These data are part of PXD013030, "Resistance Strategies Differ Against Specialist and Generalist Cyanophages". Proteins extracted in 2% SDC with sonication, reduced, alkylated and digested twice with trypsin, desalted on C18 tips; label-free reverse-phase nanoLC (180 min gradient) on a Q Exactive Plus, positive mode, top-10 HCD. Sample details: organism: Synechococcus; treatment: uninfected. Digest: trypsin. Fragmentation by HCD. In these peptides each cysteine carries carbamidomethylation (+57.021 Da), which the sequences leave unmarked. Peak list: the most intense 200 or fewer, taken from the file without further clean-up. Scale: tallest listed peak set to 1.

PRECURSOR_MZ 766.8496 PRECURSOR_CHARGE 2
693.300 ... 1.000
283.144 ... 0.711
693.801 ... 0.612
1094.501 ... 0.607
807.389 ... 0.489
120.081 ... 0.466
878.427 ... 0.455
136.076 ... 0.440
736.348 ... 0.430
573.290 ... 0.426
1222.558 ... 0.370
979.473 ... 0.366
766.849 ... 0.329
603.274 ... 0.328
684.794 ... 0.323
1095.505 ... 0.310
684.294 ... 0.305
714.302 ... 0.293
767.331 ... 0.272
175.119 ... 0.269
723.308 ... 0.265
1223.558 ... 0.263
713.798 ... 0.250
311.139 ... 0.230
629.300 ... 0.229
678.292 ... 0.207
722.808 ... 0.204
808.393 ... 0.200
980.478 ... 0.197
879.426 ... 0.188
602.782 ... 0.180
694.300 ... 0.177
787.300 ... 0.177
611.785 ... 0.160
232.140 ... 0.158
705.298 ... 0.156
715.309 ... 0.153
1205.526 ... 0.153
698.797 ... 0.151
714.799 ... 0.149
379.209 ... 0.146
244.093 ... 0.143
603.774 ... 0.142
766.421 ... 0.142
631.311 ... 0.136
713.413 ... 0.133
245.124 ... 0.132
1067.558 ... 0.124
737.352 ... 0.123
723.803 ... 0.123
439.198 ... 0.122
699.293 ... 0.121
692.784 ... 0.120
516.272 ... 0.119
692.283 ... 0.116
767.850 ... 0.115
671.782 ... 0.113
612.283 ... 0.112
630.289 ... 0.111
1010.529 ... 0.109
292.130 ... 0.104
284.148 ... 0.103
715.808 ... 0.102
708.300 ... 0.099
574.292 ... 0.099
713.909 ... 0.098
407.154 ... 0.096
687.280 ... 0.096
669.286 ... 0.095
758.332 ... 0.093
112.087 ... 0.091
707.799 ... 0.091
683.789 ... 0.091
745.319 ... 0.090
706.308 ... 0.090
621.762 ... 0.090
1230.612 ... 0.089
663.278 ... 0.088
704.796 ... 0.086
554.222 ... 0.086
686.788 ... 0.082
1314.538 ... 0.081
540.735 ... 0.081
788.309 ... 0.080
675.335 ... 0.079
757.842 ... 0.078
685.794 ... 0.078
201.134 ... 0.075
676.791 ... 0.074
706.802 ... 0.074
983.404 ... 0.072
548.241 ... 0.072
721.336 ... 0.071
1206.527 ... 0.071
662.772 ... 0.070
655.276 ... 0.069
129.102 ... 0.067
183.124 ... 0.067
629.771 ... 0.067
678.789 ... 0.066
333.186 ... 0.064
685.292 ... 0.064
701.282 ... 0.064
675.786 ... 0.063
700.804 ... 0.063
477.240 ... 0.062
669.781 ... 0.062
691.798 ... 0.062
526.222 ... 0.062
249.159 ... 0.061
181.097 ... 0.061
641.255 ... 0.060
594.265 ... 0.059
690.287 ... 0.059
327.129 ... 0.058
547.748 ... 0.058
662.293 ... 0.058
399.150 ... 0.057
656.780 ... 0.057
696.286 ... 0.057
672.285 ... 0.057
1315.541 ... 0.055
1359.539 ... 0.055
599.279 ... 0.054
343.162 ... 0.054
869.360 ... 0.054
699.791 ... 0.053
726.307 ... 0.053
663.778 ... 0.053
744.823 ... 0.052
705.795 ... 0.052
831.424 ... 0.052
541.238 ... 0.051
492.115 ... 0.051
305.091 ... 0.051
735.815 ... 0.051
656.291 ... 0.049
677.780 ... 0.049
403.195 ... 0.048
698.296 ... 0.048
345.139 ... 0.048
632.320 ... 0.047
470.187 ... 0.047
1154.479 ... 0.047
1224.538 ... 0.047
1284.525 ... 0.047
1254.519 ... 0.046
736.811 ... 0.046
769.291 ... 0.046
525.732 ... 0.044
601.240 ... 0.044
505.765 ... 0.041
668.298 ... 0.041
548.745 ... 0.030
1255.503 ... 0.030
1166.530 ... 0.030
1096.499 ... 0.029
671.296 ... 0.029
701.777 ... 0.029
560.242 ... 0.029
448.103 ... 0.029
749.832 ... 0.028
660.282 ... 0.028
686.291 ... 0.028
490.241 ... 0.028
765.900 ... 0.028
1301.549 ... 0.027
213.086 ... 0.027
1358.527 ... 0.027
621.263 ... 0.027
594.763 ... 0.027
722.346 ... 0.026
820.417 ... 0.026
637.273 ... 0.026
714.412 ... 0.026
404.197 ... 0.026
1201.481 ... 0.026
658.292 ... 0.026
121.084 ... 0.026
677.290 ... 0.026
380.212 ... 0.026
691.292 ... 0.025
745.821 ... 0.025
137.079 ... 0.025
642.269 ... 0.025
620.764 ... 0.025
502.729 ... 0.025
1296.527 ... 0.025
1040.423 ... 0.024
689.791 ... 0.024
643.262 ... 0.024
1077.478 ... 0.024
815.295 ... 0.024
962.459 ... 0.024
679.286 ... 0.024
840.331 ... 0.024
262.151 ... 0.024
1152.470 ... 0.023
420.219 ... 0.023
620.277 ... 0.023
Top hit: FYQDTAAYGHFGR - 0.99
Chemical formula: C71H93N19O20 | Precursor error: +0.1 ppm | Bond coverage: 11 of 12 | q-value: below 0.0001 | Order not shown by the fragments: F1-Y2
Identified fragments:
- a2, 283.144
- y10, 1094.501
- y7, 807.389
- Imm-F, 120.081
- y8, 878.427
- Imm-Y, 136.076
- y6, 736.348
- y5, 573.290
- y11, 1222.558
- y9, 979.473
- parent^2, 766.849
- y11-NH3^2, 603.274
- y10 iso1, 1095.505
- y1, 175.119
- y11 iso1, 1223.558
- b2, 311.139
- y7 iso1, 808.393
- y9 iso1, 980.478
- y8 iso1, 879.426
- y11-H2O^2, 602.782
- y11^2, 611.785
- y2, 232.140
- y11-NH3, 1205.526
- y3, 379.209
- int QD, 244.093
- y11-NH3^2 iso1, 603.774
- y6 iso1, 737.352
- b3, 439.198
- y4, 516.272
- y11^2 iso1, 612.283
- int YQ, 292.130
- a2 iso1, 284.148
- b6-H2O, 708.300
- y5 iso1, 574.292
- int YQD, 407.154
- parent-NH3^2, 758.332
- Imm-R-NH3, 112.087
- b4, 554.222
- parent-H2O^2, 757.842
- y11-NH3 iso1, 1206.527
- b5, 655.276
- int QDT-H2O, 327.129
- y10^2, 547.748
- b6, 726.307
- int QDT, 345.139
- b10, 1154.479
- b11-NH3, 1284.525
- y10 iso2, 1096.499
- y9^2, 490.241
- b11, 1301.549
- Imm-F iso1, 121.084
- y3 iso1, 380.212
- Imm-Y iso1, 137.079
- y10-NH3, 1077.478